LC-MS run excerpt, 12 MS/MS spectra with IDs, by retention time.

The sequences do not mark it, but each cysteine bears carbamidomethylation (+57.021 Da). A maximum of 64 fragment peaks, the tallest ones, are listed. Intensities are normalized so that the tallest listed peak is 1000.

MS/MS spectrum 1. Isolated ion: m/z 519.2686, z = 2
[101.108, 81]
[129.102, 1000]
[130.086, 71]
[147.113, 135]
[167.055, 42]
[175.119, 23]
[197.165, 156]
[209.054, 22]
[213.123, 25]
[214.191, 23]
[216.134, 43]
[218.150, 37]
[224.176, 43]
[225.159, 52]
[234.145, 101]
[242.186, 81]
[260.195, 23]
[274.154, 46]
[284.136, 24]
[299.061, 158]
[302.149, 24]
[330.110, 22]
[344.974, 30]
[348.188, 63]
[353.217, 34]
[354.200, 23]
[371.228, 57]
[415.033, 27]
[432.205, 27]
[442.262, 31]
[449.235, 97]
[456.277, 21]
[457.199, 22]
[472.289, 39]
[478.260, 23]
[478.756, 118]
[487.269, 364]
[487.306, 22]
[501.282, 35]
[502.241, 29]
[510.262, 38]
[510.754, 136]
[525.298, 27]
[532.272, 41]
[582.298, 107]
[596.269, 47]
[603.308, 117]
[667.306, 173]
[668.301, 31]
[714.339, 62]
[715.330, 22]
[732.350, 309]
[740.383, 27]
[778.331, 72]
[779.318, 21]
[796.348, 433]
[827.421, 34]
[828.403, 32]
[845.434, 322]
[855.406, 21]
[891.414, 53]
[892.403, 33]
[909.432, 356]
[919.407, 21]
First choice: KLEAM[+15.9949]TNSK
How sure: very strong, 99%
Peak identities: {"147.113": "y1", "234.145": "y2", "348.188": "y3", "449.235": "y4", "596.269": "y5", "667.306": "y6", "796.348": "y7", "909.432": "y8", "242.186": "b2", "371.228": "b3", "442.262": "b4", "891.414": "b8", "129.102": "y1-H2O", "130.086": "y1-NH3", "216.134": "y2-H2O", "432.205": "y4-NH3", "532.272": "y5-CH4SO", "603.308": "y6-CH4SO", "732.350": "y7-CH4SO", "778.331": "y7-H2O", "779.318": "y7-NH3", "845.434": "y8-CH4SO", "892.403": "y8-NH3", "224.176": "b2-H2O", "225.159": "b2-NH3", "353.217": "b3-H2O", "354.200": "b3-NH3", "213.123": "b4-NH3^2", "525.298": "b5-CH4SO", "827.421": "b8-CH4SO", "101.108": "a1", "214.191": "a2", "487.269": "p-CH4SO^2", "510.262": "p-H2O^2", "510.754": "p-NH3^2"}

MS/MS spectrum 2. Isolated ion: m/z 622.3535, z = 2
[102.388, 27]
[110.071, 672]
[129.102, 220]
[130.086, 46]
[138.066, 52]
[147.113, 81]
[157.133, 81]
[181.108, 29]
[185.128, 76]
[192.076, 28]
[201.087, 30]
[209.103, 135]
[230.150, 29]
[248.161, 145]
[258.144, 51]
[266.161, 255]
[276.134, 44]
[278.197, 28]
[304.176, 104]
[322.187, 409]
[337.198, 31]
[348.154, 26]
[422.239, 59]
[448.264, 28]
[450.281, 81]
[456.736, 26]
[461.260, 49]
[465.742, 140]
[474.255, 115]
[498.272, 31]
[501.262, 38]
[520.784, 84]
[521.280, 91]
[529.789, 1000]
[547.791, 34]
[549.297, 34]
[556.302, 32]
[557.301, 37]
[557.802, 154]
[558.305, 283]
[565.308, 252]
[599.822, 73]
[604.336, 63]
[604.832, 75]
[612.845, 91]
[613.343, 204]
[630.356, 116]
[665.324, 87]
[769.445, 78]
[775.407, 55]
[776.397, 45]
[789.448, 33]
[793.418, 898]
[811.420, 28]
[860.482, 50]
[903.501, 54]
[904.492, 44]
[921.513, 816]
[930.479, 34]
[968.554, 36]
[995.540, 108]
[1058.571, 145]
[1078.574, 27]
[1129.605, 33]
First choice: LAHKYRPETK at M+1
How sure: strong, 90%
Peak identities: {"147.113": "y1", "248.161": "y2", "474.255": "y4", "630.356": "y5", "793.418": "y6", "921.513": "y7", "461.260": "y7^2", "1058.571": "y8", "529.789": "y8^2", "1129.605": "y9", "565.308": "y9^2", "185.128": "b2", "322.187": "b3", "450.281": "b4", "613.343": "b5", "769.445": "b6", "995.540": "b8", "498.272": "b8^2", "129.102": "y1-H2O", "130.086": "y1-NH3", "230.150": "y2-H2O", "775.407": "y6-H2O", "776.397": "y6-NH3", "903.501": "y7-H2O", "904.492": "y7-NH3", "520.784": "y8-H2O^2", "521.280": "y8-NH3^2", "556.302": "y9-H2O^2", "304.176": "b3-H2O", "1078.574": "b9-H2O", "157.133": "a2", "612.845": "p-H2O^2", "181.108": "int AH-CO", "209.103": "int AH", "266.161": "int HK", "337.198": "int AHK", "448.264": "int KYR", "110.071": "immonium H"}

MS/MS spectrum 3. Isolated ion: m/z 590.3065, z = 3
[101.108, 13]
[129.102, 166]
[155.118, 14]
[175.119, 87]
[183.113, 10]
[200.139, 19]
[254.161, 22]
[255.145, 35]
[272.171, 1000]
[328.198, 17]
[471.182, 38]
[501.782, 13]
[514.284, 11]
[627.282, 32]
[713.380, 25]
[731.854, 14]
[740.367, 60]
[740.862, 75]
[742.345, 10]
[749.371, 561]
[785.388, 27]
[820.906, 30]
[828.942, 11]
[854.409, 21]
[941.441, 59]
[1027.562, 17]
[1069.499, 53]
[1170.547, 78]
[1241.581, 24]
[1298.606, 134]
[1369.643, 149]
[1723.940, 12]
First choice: KAGATQSNIRPGGGSDPR
How sure: strong, 90%
Peak identities: {"175.119": "y1", "272.171": "y2", "742.345": "y8", "785.388": "y16^2", "820.906": "y17^2", "200.139": "b2", "328.198": "b4", "1027.562": "b10", "514.284": "b10^2", "749.371": "b16^2", "254.161": "y2-H2O", "255.145": "y2-NH3", "627.282": "y7-H2O", "183.113": "b2-NH3", "740.367": "b8-H2O", "740.862": "b16-NH3^2", "101.108": "a1", "471.182": "int PGGGSD"}

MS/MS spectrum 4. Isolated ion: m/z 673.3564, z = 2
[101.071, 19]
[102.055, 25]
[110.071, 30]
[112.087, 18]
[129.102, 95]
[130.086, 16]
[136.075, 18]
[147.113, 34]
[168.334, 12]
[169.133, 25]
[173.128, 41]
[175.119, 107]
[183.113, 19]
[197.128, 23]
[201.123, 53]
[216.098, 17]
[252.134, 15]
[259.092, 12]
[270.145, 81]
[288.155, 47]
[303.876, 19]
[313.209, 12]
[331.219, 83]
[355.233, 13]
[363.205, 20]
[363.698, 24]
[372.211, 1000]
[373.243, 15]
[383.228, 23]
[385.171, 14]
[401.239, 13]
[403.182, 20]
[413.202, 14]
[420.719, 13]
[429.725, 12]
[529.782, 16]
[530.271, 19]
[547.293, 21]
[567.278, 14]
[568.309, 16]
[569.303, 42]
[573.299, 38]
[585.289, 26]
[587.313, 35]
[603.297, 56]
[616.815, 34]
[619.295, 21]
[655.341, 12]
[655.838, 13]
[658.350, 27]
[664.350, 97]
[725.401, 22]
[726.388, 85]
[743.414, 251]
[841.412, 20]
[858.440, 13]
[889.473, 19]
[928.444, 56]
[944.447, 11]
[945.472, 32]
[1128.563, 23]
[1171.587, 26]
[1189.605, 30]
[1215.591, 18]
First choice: LSSLSDPVSERR
How sure: very strong, 99%
Peak identities: {"175.119": "y1", "331.219": "y2", "547.293": "y4", "743.414": "y6", "372.211": "y6^2", "858.440": "y7", "429.725": "y7^2", "945.472": "y8", "529.782": "y9^2", "573.299": "y10^2", "616.815": "y11^2", "201.123": "b2", "288.155": "b3", "401.239": "b4", "603.297": "b6", "1171.587": "b11", "313.209": "y2-H2O", "530.271": "y4-NH3", "725.401": "y6-H2O", "726.388": "y6-NH3", "363.205": "y6-H2O^2", "363.698": "y6-NH3^2", "841.412": "y7-NH3", "420.719": "y7-H2O^2", "928.444": "y8-NH3", "1128.563": "y10-NH3", "1215.591": "y11-NH3", "183.113": "b2-H2O", "270.145": "b3-H2O", "383.228": "b4-H2O", "585.289": "b6-H2O", "173.128": "a2", "373.243": "a4", "664.350": "p-H2O^2", "169.133": "int PV-CO", "197.128": "int PV", "403.182": "int SLSD", "413.202": "int LSDP", "569.303": "int PVSER", "102.055": "immonium E", "112.087": "immonium R-NH3"}

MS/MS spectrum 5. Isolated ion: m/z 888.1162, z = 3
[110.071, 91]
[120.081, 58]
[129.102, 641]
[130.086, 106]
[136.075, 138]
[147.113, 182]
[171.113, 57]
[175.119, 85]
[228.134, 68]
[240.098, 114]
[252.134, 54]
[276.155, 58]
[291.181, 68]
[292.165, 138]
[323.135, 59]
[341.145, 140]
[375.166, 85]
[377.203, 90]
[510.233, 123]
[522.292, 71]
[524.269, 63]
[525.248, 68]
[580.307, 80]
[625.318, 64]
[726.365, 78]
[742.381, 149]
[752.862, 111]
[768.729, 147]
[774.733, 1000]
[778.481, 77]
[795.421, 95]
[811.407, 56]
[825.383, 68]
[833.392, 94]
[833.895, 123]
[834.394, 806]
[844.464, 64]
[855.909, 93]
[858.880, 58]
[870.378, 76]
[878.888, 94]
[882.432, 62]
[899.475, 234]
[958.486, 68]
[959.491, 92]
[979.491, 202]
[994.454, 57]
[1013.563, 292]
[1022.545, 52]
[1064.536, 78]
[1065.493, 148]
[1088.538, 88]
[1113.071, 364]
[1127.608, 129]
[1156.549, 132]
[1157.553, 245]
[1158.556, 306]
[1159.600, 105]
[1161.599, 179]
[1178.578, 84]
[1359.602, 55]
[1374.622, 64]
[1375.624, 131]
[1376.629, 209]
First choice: [-17.0265]-QQTPPGLCPLAGNSVHEDKKFLDK
How sure: strong, 90%
Peak identities: {"147.113": "y1", "522.292": "y4", "778.481": "y6", "1022.545": "y8", "1159.600": "y9", "580.307": "y9^2", "899.475": "y16^2", "979.491": "y17^2", "1064.536": "y19^2", "1113.071": "y20^2", "1161.599": "y21^2", "774.733": "y21^3", "240.098": "b2", "341.145": "b3", "129.102": "y1-H2O", "130.086": "y1-NH3", "323.135": "b3-H2O", "882.432": "p-NH3^3", "252.134": "int PPG", "510.233": "int HEDK", "525.248": "int PPGLC", "110.071": "immonium H", "120.081": "immonium F"}

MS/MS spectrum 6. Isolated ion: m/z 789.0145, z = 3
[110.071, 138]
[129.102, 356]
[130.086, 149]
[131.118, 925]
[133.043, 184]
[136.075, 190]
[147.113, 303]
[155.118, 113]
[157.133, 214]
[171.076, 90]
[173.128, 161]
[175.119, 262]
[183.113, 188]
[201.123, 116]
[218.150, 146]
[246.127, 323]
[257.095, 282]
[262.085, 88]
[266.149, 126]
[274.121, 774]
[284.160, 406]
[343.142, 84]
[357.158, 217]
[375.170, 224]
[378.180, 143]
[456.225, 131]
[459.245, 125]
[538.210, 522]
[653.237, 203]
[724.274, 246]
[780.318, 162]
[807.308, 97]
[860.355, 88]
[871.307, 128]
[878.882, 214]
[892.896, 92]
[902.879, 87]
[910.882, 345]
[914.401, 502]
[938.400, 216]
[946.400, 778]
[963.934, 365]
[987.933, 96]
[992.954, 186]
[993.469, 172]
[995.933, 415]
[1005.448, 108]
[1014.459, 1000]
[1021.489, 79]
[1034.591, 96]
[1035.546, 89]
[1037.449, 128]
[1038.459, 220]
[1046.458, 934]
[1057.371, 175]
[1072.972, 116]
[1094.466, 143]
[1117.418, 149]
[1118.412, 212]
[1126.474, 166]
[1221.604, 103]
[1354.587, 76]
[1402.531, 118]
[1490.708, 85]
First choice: LCTVATLRETYGEM[+15.9949]ADCCAK
How sure: very strong, 99%
Peak identities: {"147.113": "y1", "218.150": "y2", "378.180": "y3", "538.210": "y4", "653.237": "y5", "724.274": "y6", "871.307": "y7", "1057.371": "y9", "860.355": "y14^2", "910.882": "y15^2", "946.400": "y16^2", "995.933": "y17^2", "1046.458": "y18^2", "1126.474": "y19^2", "274.121": "b2", "375.170": "b3", "129.102": "y1-H2O", "130.086": "y1-NH3", "201.123": "y2-NH3", "807.308": "y7-CH4SO", "878.882": "y15-CH4SO^2", "914.401": "y16-CH4SO^2", "963.934": "y17-CH4SO^2", "1014.459": "y18-CH4SO^2", "1037.449": "y18-H2O^2", "357.158": "b3-H2O", "456.225": "b4-H2O", "246.127": "a2", "262.085": "int CT", "133.043": "immonium C(cam)", "136.075": "immonium Y"}

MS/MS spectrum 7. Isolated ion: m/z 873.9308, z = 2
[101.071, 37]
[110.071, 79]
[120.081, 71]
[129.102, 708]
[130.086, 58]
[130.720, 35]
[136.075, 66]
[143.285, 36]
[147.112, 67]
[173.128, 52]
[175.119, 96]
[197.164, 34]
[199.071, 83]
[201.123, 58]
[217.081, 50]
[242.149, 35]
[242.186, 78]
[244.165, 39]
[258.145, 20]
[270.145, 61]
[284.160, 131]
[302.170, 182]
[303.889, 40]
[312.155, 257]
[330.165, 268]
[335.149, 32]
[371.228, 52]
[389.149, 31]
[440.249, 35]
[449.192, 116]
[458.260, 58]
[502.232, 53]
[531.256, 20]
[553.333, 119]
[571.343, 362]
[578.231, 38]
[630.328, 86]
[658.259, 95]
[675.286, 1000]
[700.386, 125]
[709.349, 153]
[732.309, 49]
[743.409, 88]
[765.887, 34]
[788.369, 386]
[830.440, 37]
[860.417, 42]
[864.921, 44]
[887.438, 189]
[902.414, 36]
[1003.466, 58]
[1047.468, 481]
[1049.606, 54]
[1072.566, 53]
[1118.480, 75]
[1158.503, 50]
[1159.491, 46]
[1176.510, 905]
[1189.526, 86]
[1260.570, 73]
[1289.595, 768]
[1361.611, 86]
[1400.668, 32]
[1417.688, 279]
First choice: [+42.0106]-SSIKIECVLPENCR
How sure: very strong, 99%
Peak identities: {"175.119": "y1", "335.149": "y2", "449.192": "y3", "578.231": "y4", "675.286": "y5", "788.369": "y6", "887.438": "y7", "1047.468": "y8", "1176.510": "y9", "1289.595": "y10", "1417.688": "y11", "709.349": "y11^2", "765.887": "y12^2", "217.081": "b2", "330.165": "b3", "458.260": "b4", "571.343": "b5", "700.386": "b6", "860.417": "b7", "1072.566": "b9", "658.259": "y5-NH3", "1158.503": "y9-H2O", "1159.491": "y9-NH3", "1400.668": "y11-NH3", "199.071": "b2-H2O", "312.155": "b3-H2O", "440.249": "b4-H2O", "553.333": "b5-H2O", "302.170": "a3", "864.921": "p-H2O^2", "173.128": "int SI-CO", "201.123": "int SI", "242.186": "int IK", "371.228": "int KIE", "389.149": "int ECV", "502.232": "int IECV", "531.256": "int KIEC"}

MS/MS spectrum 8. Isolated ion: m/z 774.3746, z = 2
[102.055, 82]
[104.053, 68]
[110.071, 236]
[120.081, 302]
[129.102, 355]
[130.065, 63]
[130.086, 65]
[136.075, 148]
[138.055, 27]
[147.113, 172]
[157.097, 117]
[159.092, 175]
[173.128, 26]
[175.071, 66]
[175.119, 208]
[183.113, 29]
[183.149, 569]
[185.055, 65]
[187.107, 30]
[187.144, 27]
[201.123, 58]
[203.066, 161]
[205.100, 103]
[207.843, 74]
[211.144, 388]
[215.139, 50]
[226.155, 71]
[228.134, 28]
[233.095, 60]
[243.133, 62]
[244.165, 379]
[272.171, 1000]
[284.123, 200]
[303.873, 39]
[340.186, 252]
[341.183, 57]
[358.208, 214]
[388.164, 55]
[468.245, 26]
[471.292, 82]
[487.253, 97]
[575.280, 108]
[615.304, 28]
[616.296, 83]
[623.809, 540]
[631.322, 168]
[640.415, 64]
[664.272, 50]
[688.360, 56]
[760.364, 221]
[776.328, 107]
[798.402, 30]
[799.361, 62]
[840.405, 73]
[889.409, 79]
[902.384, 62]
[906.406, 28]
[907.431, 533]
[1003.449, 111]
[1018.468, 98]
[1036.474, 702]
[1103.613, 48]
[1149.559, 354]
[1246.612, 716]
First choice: DSVPLEFECINPK
How sure: very strong, 99%
Peak identities: {"147.113": "y1", "244.165": "y2", "358.208": "y3", "471.292": "y4", "631.322": "y5", "760.364": "y6", "907.431": "y7", "1036.474": "y8", "1149.559": "y9", "575.280": "y9^2", "1246.612": "y10", "623.809": "y10^2", "203.066": "b2", "129.102": "y1-H2O", "130.086": "y1-NH3", "226.155": "y2-H2O", "341.183": "y3-NH3", "1018.468": "y8-H2O", "185.055": "b2-H2O", "284.123": "b3-H2O", "175.071": "a2", "183.149": "int PL-CO", "187.107": "int SV", "211.144": "int PL", "215.139": "int LE-CO", "228.134": "int IN", "243.133": "int LE", "340.186": "int PLE", "388.164": "int CIN", "487.253": "int PLEF", "616.296": "int PLEFE", "776.328": "int PLEFEC", "102.055": "immonium E", "120.081": "immonium F"}

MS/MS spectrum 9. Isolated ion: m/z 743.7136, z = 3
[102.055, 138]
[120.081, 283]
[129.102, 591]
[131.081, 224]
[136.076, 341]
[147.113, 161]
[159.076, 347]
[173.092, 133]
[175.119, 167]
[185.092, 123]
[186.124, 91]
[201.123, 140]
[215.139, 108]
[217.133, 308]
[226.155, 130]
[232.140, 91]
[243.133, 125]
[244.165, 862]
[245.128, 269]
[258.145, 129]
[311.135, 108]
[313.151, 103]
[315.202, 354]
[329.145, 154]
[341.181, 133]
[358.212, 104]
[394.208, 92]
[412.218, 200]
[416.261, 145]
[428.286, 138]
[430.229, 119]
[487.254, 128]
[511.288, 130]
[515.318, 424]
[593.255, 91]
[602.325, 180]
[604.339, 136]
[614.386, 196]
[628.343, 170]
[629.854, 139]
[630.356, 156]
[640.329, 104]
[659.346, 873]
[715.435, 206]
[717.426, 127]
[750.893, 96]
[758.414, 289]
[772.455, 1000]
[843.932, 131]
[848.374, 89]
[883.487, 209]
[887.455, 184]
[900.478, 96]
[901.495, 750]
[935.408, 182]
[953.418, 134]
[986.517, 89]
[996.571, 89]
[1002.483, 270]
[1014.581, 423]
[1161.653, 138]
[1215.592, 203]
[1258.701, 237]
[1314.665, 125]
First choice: GTSTYTTTASPFLEGTVSLAPK
How sure: very strong, 99%
Peak identities: {"147.113": "y1", "244.165": "y2", "315.202": "y3", "428.286": "y4", "515.318": "y5", "614.386": "y6", "715.435": "y7", "772.455": "y8", "901.495": "y9", "1014.581": "y10", "1161.653": "y11", "1258.701": "y12", "629.854": "y12^2", "159.076": "b2", "129.102": "y1-H2O", "226.155": "y2-H2O", "883.487": "y9-H2O", "996.571": "y10-H2O", "750.893": "y15-NH3^2", "329.145": "b4-H2O", "593.255": "b6-H2O", "953.418": "b10-H2O", "131.081": "a2", "173.092": "int TA", "185.092": "int SP", "201.123": "int TV", "215.139": "int LE-CO", "217.133": "int PF-CO", "243.133": "int LE", "245.128": "int PF", "258.145": "int GTV", "358.212": "int PFL", "487.254": "int PFLE", "102.055": "immonium E", "120.081": "immonium F", "136.076": "immonium Y", "630.356": "y12^2 isotope"}

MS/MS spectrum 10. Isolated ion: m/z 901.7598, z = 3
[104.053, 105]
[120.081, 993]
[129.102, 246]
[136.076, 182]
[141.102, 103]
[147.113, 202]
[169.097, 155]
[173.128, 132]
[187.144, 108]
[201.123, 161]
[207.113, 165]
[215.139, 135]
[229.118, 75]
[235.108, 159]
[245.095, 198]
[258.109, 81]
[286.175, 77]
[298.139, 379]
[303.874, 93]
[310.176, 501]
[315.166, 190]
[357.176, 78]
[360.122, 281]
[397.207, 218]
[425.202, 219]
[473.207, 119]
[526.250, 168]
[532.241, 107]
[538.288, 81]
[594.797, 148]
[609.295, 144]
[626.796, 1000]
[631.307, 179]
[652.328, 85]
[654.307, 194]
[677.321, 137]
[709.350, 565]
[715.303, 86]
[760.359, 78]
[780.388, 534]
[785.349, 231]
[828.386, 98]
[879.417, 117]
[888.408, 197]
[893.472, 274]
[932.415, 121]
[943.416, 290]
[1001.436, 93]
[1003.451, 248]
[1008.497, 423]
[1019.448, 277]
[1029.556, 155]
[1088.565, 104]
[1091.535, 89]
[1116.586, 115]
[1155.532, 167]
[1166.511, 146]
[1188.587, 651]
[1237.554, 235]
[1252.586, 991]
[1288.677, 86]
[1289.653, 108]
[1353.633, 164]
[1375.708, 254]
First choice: FSPAEVEQMFALTPM[+15.9949]DLAGNIDYK
How sure: very strong, 99%
Peak identities: {"147.113": "y1", "310.176": "y2", "425.202": "y3", "538.288": "y4", "652.328": "y5", "709.350": "y6", "780.388": "y7", "893.472": "y8", "1008.497": "y9", "1155.532": "y10", "1252.586": "y11", "626.796": "y11^2", "1353.633": "y12", "677.321": "y12^2", "235.108": "b2", "532.241": "b5", "631.307": "b6", "888.408": "b8", "1019.448": "b9", "1166.511": "b10", "1237.554": "b11", "129.102": "y1-H2O", "1091.535": "y10-CH4SO", "1188.587": "y11-CH4SO", "594.797": "y11-CH4SO^2", "1001.436": "b9-H2O", "207.113": "a2", "141.102": "int PA-CO", "169.097": "int PA", "187.144": "int LT-CO", "201.123": "int EV-CO", "215.139": "int LT", "229.118": "int EV", "245.095": "int PM[+15.9949]", "258.109": "int EQ", "286.175": "int ALT", "298.139": "int PAE", "357.176": "int VEQ", "360.122": "int PM[+15.9949]D", "397.207": "int PAEV", "473.207": "int PM[+15.9949]DL", "526.250": "int PAEVE", "654.307": "int PAEVEQ", "104.053": "immonium M", "120.081": "immonium F", "136.076": "immonium Y"}

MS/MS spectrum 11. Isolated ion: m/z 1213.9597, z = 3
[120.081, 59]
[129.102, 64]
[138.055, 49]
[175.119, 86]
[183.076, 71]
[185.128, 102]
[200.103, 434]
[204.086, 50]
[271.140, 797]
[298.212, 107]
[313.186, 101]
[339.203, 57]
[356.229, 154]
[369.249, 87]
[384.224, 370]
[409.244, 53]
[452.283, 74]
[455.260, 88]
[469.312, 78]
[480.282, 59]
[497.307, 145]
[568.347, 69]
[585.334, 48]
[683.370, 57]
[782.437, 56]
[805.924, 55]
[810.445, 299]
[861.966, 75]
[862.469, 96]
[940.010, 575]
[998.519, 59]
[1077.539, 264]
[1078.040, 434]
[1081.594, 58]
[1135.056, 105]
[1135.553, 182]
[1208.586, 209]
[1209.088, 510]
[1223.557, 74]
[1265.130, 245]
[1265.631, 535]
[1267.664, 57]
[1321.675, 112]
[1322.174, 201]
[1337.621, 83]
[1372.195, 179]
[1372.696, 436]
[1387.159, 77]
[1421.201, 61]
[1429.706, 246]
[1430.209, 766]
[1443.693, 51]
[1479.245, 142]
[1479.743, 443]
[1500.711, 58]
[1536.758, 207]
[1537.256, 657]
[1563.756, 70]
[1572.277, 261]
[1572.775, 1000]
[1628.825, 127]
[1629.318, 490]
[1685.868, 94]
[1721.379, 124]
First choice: AQALLADVDTLLFDCDGVLWRGETAVPGAPEALR
How sure: very strong, 99%
Peak identities: {"175.119": "y1", "585.334": "y5", "810.445": "y8", "455.260": "y9^2", "1081.594": "y11", "1267.664": "y13", "861.966": "y16^2", "940.010": "y18^2", "1077.539": "y20^2", "1135.056": "y21^2", "1208.586": "y22^2", "1265.130": "y23^2", "1321.675": "y24^2", "1372.195": "y25^2", "1429.706": "y26^2", "1479.245": "y27^2", "1536.758": "y28^2", "1572.277": "y29^2", "1628.825": "y30^2", "200.103": "b2", "271.140": "b3", "384.224": "b4", "497.307": "b5", "568.347": "b6", "683.370": "b7", "782.437": "b8", "998.519": "b10", "1421.201": "y26-NH3^2", "1563.756": "y29-NH3^2", "183.076": "b2-NH3", "480.282": "b5-NH3", "356.229": "a4", "469.312": "a5", "185.128": "int AL", "298.212": "int ALL", "313.186": "int QAL", "369.249": "int ALLA", "120.081": "immonium F", "862.469": "y16^2 isotope", "1078.040": "y20^2 isotope", "1135.553": "y21^2 isotope", "1209.088": "y22^2 isotope", "1265.631": "y23^2 isotope", "1322.174": "y24^2 isotope", "1372.696": "y25^2 isotope", "1430.209": "y26^2 isotope", "1479.743": "y27^2 isotope", "1537.256": "y28^2 isotope"}

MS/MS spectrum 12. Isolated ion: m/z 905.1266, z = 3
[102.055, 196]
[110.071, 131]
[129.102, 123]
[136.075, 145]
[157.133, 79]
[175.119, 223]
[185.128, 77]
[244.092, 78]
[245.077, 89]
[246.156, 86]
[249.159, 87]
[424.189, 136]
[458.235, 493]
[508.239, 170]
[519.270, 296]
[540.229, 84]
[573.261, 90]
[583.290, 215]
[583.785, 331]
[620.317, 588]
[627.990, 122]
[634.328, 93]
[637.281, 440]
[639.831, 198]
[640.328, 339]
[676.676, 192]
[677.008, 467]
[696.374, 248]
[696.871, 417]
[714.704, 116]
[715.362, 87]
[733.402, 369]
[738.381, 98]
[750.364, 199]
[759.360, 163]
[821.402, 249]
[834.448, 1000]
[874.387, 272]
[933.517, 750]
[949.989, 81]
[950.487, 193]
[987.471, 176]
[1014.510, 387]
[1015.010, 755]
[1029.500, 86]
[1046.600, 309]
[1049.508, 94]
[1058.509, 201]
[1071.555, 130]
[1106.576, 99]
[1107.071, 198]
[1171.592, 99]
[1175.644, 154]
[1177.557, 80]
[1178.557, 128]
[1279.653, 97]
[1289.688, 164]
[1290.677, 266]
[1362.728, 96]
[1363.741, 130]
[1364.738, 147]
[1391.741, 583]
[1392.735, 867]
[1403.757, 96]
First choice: YLM[+15.9949]IEEYLTKELLALDSVDPEGR
How sure: strong, 90%
Peak identities: {"175.119": "y1", "458.235": "y4", "573.261": "y5", "759.360": "y7", "874.387": "y8", "987.471": "y9", "1058.509": "y10", "1171.592": "y11", "424.189": "b3", "634.328": "y12-NH3^2", "249.159": "a2", "102.055": "immonium E", "136.075": "immonium Y"}

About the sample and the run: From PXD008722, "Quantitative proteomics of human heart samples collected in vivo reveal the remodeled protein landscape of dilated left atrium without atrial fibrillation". In terms of species, the sample is from Homo sapiens. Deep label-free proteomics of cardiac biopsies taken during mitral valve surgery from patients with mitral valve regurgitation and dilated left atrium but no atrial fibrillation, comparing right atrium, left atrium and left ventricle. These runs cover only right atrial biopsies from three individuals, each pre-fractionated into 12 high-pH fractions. Recorded for this sample: material: right atrium biopsy; clinical group: mitral valve regurgitation; fraction: 4. Proteins were proteolysed with trypsin. How were the spectra acquired? On Q Exactive, using HCD.